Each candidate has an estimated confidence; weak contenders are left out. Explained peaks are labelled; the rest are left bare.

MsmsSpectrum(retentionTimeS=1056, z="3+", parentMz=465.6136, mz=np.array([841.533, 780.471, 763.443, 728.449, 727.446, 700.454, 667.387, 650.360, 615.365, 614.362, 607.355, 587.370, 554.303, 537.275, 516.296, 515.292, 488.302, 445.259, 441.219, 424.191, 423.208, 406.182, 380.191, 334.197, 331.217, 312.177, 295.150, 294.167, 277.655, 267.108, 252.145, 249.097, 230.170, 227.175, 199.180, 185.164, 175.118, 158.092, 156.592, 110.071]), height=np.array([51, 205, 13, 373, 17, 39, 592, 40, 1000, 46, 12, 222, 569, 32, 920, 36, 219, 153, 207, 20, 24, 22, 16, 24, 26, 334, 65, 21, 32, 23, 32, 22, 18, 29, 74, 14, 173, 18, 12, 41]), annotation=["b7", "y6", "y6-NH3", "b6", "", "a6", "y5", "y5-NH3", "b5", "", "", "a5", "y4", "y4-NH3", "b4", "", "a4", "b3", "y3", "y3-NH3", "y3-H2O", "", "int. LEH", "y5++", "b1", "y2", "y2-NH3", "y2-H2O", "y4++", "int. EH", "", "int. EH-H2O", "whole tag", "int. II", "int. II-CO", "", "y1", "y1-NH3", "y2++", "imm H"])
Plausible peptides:
- (+229.16)-TGGAVIILEHR 99%
Molecular formula: C59[13C]4H108N17[15N]O17
Calculated mass: 1393.8244 Da
Share of listed intensity explained: 97%
Cleavages seen: 9 of 10
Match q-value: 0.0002
Taxon: Chaetomium thermophilum

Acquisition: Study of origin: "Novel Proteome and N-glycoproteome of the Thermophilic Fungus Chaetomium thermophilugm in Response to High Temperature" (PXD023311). Origin (species): Thermochaetoides thermophila. Peptides were produced with trypsin as the protease. These are HCD spectra acquired on Q Exactive Plus.